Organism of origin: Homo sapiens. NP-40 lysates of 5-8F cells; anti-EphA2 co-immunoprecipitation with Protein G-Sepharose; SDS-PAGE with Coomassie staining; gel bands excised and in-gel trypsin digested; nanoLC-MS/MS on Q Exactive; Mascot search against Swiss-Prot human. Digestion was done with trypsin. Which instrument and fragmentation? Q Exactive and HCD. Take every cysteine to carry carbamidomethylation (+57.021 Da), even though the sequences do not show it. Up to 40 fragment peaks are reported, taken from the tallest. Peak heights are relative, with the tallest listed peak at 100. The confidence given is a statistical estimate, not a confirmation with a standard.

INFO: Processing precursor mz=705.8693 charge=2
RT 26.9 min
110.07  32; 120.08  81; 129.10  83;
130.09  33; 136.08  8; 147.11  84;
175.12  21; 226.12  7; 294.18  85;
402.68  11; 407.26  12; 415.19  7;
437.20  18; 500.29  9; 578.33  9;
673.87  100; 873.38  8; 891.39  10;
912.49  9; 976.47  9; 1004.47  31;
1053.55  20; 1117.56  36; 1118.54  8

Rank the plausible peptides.
REEIM[Oxidation]ESILFK - 99%

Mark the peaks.
673.87,p-CH4SO++
294.18,y2
147.11,y1
129.10,y1-H2O
120.08,F immonium
1117.56,b9
130.09,y1-NH3
1004.47,b8
1053.55,b9-CH4SO
437.20,b7-H2O++
407.26,y3
402.68,b6++
891.39,b7
873.38,b7-H2O
415.19,b3

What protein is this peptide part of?
Ataxin-2 (ATXN2, Q99700), residues 321 to 331.